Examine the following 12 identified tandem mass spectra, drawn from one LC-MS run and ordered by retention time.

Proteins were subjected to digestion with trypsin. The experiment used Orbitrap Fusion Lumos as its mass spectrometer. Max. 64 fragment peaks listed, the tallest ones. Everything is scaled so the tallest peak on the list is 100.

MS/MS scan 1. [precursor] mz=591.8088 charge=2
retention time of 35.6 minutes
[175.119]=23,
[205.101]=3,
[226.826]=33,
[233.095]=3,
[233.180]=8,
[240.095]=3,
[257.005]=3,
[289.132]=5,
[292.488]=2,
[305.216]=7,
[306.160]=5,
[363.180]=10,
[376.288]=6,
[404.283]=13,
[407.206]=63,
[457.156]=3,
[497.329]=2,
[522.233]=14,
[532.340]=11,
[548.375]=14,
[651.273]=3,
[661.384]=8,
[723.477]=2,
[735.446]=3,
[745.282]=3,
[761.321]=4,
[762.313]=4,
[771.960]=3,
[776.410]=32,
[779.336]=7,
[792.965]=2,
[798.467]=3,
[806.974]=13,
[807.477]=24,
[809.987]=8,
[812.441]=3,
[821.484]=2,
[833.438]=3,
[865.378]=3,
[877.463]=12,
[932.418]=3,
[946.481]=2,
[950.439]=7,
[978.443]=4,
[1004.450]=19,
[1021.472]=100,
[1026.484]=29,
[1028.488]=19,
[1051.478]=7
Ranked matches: {"[TMTpro]-VQEDTMR": "99%"}
Calculated monoisotopic mass: 1181.6035 Da; Precursor mass error: -0.4 ppm; Share of listed intensity explained: 38%; Neutral mass: 1181.603 Da
Peak labels: 175.119 = y_1 | 289.132 = y_2-NH3 | 305.216 = cleaved tag | 306.160 = y_2 | 376.288 = a_1 | 404.283 = b_1 | 407.206 = y_3 | 522.233 = y_4 | 532.340 = b_2 | 651.273 = y_5 | 661.384 = b_3 | 761.321 = y_6-H2O | 762.313 = y_6-NH3 | 776.410 = b_4 | 779.336 = y_6 | 877.463 = b_5

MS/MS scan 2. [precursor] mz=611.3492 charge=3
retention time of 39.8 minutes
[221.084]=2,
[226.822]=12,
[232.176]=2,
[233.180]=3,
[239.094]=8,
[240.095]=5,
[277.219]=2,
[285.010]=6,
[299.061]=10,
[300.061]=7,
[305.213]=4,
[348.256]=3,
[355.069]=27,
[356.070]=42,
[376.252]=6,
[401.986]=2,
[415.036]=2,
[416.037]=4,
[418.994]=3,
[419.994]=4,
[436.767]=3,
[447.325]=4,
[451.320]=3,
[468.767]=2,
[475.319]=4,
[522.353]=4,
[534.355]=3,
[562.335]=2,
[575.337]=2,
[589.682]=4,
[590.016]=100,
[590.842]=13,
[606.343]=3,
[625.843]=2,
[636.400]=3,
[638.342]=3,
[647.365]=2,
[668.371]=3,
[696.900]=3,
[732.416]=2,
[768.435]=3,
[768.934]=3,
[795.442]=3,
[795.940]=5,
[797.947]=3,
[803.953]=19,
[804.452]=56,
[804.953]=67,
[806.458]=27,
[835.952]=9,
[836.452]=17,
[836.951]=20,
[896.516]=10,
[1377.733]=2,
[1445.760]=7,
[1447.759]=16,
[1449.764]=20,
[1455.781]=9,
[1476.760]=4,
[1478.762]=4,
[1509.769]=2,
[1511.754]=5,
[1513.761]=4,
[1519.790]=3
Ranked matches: {"[TMTpro]-AVSM[Oxidation]ARPYNAK[TMTpro]": "90%"}
Calculated monoisotopic mass: 1831.0271 Da; Precursor mass error: -0.7 ppm; Share of listed intensity explained: 23%; Neutral mass: 1831.026 Da
Peak labels: 305.213 = cleaved tag | 348.256 = a_1 | 376.252 = b_1 | 447.325 = a_2 | 451.320 = y_1 | 468.767 = b_6++ | 475.319 = b_2 | 522.353 = y_2 | 534.355 = a_3 | 562.335 = y_7++ | 590.016 = parent-CH4SO+++ | 636.400 = y_3 | 896.516 = y_5

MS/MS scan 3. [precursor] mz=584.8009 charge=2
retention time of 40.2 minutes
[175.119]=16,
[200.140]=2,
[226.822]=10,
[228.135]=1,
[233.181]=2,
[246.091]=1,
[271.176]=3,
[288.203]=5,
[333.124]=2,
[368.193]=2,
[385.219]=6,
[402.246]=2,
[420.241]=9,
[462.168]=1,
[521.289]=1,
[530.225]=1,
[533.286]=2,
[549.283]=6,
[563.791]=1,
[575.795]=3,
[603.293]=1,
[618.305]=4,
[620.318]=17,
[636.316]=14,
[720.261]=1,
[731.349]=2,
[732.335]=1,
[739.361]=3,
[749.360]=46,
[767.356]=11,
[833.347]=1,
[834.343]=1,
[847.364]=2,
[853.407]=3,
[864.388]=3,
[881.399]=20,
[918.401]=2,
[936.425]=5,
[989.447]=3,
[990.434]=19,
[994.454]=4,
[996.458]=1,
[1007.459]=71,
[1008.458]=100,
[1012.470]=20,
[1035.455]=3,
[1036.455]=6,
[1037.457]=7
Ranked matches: {"[TMTpro]-DESMNIR": "99%"}
Calculated monoisotopic mass: 1167.5879 Da; Precursor mass error: -0.5 ppm; Share of listed intensity explained: 40%; Neutral mass: 1167.587 Da
Peak labels: 175.119 = y_1 | 271.176 = y_2-NH3 | 288.203 = y_2 | 333.124 = int(SMN) | 385.219 = y_3-NH3 | 402.246 = y_3 | 420.241 = b_1 | 462.168 = int(ESMN) | 521.289 = a_2 | 533.286 = y_4 | 549.283 = b_2 | 575.795 = parent-H2O++ | 603.293 = y_5-NH3 | 618.305 = b_3-H2O | 620.318 = y_5 | 636.316 = b_3 | 731.349 = y_6-H2O | 732.335 = y_6-NH3 | 739.361 = a_4 | 749.360 = y_6 | 767.356 = b_4 | 853.407 = a_5 | 881.399 = b_5

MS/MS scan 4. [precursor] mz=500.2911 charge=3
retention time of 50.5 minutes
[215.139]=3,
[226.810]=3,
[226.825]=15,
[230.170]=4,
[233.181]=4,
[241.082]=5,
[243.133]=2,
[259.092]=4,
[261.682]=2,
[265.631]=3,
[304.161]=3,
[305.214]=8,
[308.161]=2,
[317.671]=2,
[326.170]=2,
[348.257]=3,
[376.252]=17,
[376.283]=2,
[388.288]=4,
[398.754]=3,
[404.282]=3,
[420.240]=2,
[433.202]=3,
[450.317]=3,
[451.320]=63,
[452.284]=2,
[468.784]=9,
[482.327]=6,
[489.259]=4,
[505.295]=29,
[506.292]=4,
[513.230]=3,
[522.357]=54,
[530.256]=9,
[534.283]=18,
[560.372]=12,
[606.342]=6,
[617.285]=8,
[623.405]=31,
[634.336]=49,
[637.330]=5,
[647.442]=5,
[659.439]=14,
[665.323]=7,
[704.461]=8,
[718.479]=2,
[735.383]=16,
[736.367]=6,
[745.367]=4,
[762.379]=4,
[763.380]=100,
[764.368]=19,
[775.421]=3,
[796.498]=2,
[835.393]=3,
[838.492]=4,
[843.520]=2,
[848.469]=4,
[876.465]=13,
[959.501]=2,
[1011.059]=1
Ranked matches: {"[TMTpro]-AEEELTAK[TMTpro]": "99%"}
Calculated monoisotopic mass: 1497.8536 Da; Precursor mass error: -1.4 ppm; Share of listed intensity explained: 65%; Neutral mass: 1497.851 Da
Peak labels: 215.139 = int(LT) | 241.082 = int(EE-H2O) | 243.133 = int(EL) | 259.092 = int(EE) | 261.682 = y_2++ | 305.214 = cleaved tag | 348.257 = a_1 | 376.252 = b_1 | 451.320 = y_1 | 505.295 = b_2 | 522.357 = y_2 | 606.342 = a_3 | 623.405 = y_3 | 634.336 = b_3 | 718.479 = y_4-H2O | 735.383 = a_4 | 745.367 = b_4-H2O | 763.380 = b_4 | 848.469 = a_5 | 876.465 = b_5 | 959.501 = b_6-H2O

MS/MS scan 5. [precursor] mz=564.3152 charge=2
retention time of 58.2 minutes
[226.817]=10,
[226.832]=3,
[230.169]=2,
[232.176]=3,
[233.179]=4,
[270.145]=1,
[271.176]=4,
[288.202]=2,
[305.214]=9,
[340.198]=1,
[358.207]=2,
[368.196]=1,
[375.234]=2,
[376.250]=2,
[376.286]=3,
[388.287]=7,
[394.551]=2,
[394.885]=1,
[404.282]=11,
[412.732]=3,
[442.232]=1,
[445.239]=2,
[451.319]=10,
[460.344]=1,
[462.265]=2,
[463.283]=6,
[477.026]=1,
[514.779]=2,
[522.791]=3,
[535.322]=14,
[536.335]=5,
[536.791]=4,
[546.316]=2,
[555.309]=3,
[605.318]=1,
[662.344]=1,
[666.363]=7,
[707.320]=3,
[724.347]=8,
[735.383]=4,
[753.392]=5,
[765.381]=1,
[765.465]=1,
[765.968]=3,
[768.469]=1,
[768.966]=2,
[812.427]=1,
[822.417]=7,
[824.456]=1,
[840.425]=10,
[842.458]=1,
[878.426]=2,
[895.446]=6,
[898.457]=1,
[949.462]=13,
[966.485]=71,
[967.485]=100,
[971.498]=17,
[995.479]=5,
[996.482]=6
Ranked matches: {"[TMTpro]-VMMSSLR": "99%"}
Calculated monoisotopic mass: 1126.6163 Da; Precursor mass error: -0.4 ppm; Share of listed intensity explained: 24%; Neutral mass: 1126.616 Da
Peak labels: 271.176 = y_2-NH3 | 288.202 = y_2 | 305.214 = cleaved tag | 358.207 = y_3-NH3 | 375.234 = y_3 | 376.286 = a_1 | 404.282 = b_1 | 445.239 = y_4-NH3 | 462.265 = y_4 | 535.322 = b_2 | 555.309 = parent-H2O++ | 666.363 = b_3 | 707.320 = y_6-NH3 | 724.347 = y_6 | 735.383 = b_4-H2O | 753.392 = b_4 | 812.427 = a_5 | 822.417 = b_5-H2O | 840.425 = b_5

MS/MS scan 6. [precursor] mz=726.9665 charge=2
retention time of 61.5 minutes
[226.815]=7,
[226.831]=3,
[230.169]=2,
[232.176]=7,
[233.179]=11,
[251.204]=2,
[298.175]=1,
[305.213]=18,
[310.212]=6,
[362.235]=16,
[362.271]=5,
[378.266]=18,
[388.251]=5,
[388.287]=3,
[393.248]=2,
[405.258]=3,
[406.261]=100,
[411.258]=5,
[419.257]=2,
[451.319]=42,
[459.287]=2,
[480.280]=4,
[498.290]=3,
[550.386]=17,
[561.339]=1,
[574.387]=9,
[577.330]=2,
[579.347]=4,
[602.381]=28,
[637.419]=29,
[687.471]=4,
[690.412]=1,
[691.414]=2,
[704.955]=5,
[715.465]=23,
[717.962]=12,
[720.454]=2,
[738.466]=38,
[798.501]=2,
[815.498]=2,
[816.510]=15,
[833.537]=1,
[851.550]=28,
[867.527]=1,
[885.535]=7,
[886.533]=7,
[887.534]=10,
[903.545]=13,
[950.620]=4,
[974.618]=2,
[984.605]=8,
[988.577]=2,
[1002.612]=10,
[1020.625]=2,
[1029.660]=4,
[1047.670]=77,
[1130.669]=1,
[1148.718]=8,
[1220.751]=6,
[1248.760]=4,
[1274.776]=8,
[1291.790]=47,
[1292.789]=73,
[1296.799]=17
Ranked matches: {"[TMTpro]-TPVLTSVK[TMTpro]": "99%"}
Calculated monoisotopic mass: 1451.9209 Da; Precursor mass error: -1.7 ppm; Share of listed intensity explained: 66%; Neutral mass: 1451.918 Da
Peak labels: 305.213 = cleaved tag | 310.212 = int(PVL) | 378.266 = a_1 | 406.261 = b_1 | 411.258 = int(PVLT) | 451.319 = y_1 | 498.290 = int(PVLTS) | 550.386 = y_2 | 574.387 = a_3 | 602.381 = b_3 | 637.419 = y_3 | 687.471 = a_4 | 715.465 = b_4 | 717.962 = parent-H2O++ | 720.454 = y_4-H2O | 738.466 = y_4 | 798.501 = b_5-H2O | 816.510 = b_5 | 833.537 = y_5-H2O | 851.550 = y_5 | 885.535 = b_6-H2O | 886.533 = b_6-H2O isotope | 903.545 = b_6 | 950.620 = y_6 | 974.618 = a_7 | 984.605 = b_7-H2O | 1002.612 = b_7 | 1029.660 = y_7-H2O | 1047.670 = y_7

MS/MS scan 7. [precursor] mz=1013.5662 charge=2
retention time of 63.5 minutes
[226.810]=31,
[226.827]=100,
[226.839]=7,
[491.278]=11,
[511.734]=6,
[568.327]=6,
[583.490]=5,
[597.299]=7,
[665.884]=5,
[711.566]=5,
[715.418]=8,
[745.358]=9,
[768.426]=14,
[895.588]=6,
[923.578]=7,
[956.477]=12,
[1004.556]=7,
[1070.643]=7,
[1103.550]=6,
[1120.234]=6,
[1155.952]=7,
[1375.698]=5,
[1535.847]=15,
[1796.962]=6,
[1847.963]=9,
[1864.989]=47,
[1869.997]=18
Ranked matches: {"[TMTpro]-ADK[TMTpro]FPYVGTTYR": "90%"}
Calculated monoisotopic mass: 2025.1181 Da; Precursor mass error: -0.1 ppm; Share of listed intensity explained: 28%; Neutral mass: 2025.118 Da
Peak labels: 491.278 = b_2 | 597.299 = y_5 | 665.884 = b_6++ | 715.418 = b_7++ | 768.426 = y_10++ | 895.588 = a_3 | 923.578 = b_3 | 956.477 = y_8 | 1004.556 = parent-H2O++ | 1070.643 = b_4 | 1103.550 = y_9 | 1535.847 = y_10

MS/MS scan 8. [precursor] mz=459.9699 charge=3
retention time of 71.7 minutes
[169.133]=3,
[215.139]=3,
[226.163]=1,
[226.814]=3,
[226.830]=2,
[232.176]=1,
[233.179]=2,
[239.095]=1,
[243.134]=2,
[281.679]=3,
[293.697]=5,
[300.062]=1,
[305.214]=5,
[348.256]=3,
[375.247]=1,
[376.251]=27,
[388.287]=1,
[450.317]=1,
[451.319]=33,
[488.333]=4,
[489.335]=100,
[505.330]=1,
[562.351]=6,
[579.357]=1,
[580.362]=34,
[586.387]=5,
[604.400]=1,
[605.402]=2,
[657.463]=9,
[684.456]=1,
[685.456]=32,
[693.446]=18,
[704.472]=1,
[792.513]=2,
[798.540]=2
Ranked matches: {"[TMTpro]-ALPVLEK[TMTpro]": "99%"}
Calculated monoisotopic mass: 1376.8888 Da; Precursor mass error: -0.7 ppm; Share of listed intensity explained: 89%; Neutral mass: 1376.888 Da
Peak labels: 215.139 = int(LE-CO) | 226.163 = y_1++ | 243.134 = int(LE) | 281.679 = y_2-H2O++ | 305.214 = cleaved tag | 348.256 = a_1 | 376.251 = b_1 | 451.319 = y_1 | 489.335 = b_2 | 562.351 = y_2-H2O | 580.362 = y_2 | 586.387 = b_3 | 657.463 = a_4 | 685.456 = b_4 | 693.446 = y_3 | 792.513 = y_4 | 798.540 = b_5

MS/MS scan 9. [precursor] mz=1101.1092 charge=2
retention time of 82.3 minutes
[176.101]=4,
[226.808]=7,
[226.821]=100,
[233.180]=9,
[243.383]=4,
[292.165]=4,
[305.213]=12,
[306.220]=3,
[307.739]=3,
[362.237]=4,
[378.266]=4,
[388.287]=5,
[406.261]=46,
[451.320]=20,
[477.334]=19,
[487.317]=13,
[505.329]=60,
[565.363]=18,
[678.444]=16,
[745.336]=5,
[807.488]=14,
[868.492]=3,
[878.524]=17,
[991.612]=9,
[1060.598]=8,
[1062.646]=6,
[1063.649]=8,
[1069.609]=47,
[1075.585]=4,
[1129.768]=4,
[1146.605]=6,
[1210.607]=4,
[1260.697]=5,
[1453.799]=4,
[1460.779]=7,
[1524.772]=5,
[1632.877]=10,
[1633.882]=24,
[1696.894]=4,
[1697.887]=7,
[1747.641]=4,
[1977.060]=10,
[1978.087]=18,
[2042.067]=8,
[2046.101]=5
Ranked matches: {"[TMTpro]-TVPM[Oxidation]FNEALAELNK[TMTpro]": "99%"}
Calculated monoisotopic mass: 2200.2059 Da; Precursor mass error: -0.9 ppm; Share of listed intensity explained: 47%; Neutral mass: 2200.204 Da
Peak labels: 305.213 = cleaved tag | 378.266 = a_1 | 406.261 = b_1 | 451.320 = y_1 | 477.334 = a_2 | 487.317 = b_2-H2O | 505.329 = b_2 | 565.363 = y_2 | 678.444 = y_3 | 807.488 = y_4 | 878.524 = y_5 | 991.612 = y_6 | 1062.646 = y_7 | 1063.649 = y_7 isotope | 1146.605 = b_8-CH4SO | 1210.607 = b_8 | 1696.894 = y_12 | 1697.887 = y_12 isotope

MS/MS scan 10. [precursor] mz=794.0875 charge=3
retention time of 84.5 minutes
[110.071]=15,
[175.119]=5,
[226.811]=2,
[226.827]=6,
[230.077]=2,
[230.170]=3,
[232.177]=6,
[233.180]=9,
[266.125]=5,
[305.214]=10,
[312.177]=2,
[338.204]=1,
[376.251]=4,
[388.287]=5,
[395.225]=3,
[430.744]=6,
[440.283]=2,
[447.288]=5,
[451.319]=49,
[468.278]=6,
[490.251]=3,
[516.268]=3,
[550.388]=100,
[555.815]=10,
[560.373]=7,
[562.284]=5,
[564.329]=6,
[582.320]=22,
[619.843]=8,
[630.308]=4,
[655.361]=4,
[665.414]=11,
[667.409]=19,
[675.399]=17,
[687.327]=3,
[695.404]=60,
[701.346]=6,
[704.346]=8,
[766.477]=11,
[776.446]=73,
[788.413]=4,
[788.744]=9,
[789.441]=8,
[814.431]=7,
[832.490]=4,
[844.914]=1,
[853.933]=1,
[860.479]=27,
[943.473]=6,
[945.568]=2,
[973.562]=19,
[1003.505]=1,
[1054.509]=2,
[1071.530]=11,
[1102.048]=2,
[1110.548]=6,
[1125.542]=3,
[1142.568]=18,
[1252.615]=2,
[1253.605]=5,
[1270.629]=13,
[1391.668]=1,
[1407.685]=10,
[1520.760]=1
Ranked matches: {"[TMTpro]-AAIDNAIHQAQELANGFHR": "99%"}
Calculated monoisotopic mass: 2379.2368 Da; Precursor mass error: +1.6 ppm; Share of listed intensity explained: 37%; Neutral mass: 2379.241 Da
Peak labels: 110.071 = imm(H) | 175.119 = y_1 | 305.214 = cleaved tag | 312.177 = y_2 | 376.251 = b_1 | 447.288 = b_2 | 516.268 = y_4 | 555.815 = b_8++ | 560.373 = b_3 | 619.843 = b_9++ | 630.308 = y_5 | 655.361 = b_10++ | 675.399 = b_4 | 701.346 = y_6 | 704.346 = y_12++ | 788.413 = parent-NH3+++ | 788.744 = parent-NH3+++ isotope | 789.441 = b_5 | 814.431 = y_7 | 844.914 = y_15-NH3++ | 860.479 = b_6 | 943.473 = y_8 | 945.568 = a_7 | 973.562 = b_7 | 1054.509 = y_9-NH3 | 1071.530 = y_9 | 1125.542 = y_10-NH3 | 1142.568 = y_10 | 1252.615 = y_11-H2O | 1253.605 = y_11-NH3 | 1270.629 = y_11 | 1407.685 = y_12 | 1520.760 = y_13

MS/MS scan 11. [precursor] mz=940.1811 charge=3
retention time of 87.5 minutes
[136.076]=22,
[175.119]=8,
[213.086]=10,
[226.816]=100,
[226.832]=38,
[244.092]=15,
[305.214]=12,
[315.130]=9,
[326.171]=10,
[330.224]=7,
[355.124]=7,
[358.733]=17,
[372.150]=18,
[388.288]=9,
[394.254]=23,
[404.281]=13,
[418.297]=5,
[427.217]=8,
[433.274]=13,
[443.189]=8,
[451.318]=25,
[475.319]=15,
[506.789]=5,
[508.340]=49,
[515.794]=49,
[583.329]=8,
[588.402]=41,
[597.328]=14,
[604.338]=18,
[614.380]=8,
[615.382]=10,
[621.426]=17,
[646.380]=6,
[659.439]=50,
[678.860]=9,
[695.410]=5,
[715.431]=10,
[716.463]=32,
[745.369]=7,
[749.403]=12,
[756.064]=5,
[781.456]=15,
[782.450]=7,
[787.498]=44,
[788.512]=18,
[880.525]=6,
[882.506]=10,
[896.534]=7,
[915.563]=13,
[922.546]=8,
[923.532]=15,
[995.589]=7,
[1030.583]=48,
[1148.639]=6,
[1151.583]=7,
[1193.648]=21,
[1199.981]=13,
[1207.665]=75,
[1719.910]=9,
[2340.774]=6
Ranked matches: {"[TMTpro]-VALAGAQDYYGVVPDLTC[Carbamidomethyl]LGK[TMTpro]": "99%"}
Calculated monoisotopic mass: 2817.5232 Da; Precursor mass error: -0.6 ppm; Share of listed intensity explained: 55%; Neutral mass: 2817.521 Da
Peak labels: 136.076 = imm(Y) | 213.086 = int(PD) | 244.092 = int(QD) | 305.214 = cleaved tag | 315.130 = int(AQD) | 326.171 = int(PDL) | 372.150 = int(GAQD) | 404.281 = b_1 | 427.217 = int(PDLT) | 451.318 = y_1 | 475.319 = b_2 | 508.340 = y_2 | 588.402 = b_3 | 604.338 = y_8++ | 621.426 = y_3 | 659.439 = b_4 | 716.463 = b_5 | 781.456 = y_4 | 787.498 = b_6 | 882.506 = y_5 | 915.563 = b_7 | 995.589 = y_6 | 1030.583 = b_8 | 1193.648 = b_9 | 1207.665 = y_8

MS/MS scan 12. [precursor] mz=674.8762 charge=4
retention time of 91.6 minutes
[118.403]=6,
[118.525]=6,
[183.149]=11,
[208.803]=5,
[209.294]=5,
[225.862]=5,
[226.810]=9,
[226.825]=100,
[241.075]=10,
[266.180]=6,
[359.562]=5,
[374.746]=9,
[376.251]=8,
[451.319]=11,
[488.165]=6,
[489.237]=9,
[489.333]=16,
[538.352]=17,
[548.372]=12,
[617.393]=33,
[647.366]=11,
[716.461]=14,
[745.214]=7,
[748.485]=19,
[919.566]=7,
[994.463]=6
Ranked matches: {"[TMTpro]-ALQPIYDLLENC[Carbamidomethyl]DVPISK[TMTpro]": "90%"}
Calculated monoisotopic mass: 2695.4752 Da; Precursor mass error: +0.2 ppm; Share of listed intensity explained: 35%; Neutral mass: 2695.476 Da
Peak labels: 374.746 = y_4++ | 376.251 = b_1 | 451.319 = y_1 | 489.237 = int(PIYD) | 489.333 = b_2 | 538.352 = y_2 | 617.393 = b_3 | 748.485 = y_4